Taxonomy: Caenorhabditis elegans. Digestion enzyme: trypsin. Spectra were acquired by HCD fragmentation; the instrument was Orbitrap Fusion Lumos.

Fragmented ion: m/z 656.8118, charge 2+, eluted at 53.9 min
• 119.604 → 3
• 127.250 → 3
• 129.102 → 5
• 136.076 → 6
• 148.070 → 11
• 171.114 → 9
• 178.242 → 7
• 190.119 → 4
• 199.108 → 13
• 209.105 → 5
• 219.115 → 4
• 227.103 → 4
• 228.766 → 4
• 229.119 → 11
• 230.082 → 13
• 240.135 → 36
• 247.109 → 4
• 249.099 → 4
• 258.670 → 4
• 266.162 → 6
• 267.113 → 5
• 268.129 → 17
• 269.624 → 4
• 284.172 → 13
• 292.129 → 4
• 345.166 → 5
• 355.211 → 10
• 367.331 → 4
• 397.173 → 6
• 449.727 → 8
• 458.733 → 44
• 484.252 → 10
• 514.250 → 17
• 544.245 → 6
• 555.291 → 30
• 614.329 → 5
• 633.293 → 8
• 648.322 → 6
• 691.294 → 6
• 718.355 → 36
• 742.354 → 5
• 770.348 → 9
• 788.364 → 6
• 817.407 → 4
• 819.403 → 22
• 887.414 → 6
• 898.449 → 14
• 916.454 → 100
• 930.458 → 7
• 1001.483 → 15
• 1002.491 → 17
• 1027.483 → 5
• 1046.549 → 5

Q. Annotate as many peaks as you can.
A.
284.17,y2
355.21,y3
484.25,y4
555.29,y5
718.36,y6
819.40,y7
916.45,y8
458.73,y8^2+
268.13,b3
397.17,b4
129.10,y1-H2O
266.16,y2-H2O
898.45,y8-H2O
449.73,y8-H2O^2+
1027.48,y9-H2O
514.25,y9-H2O^2+
240.14,a3
171.11,internal PT-CO
199.11,internal PT
209.11,internal AH
227.10,internal EP
229.12,internal VE
633.29,internal PTYAEA
136.08,imm Y

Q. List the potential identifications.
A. [Gln->pyro-Glu]-QGVEPTYAEAHK
P(correct): 0.99
Other candidates: none

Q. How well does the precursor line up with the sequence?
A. The theoretical value, m/z 656.8120, yields a relative error of -0.4 ppm.

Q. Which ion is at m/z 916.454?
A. For m/z 916.454, the assignment is y8: the last 8 residues (PTYAEAHK), charge 1+.

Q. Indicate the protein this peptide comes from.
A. Probable splicing factor, arginine/serine-rich 1 (rsp-1, Q23121), residues 152 to 163.

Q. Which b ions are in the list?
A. b3 and b4.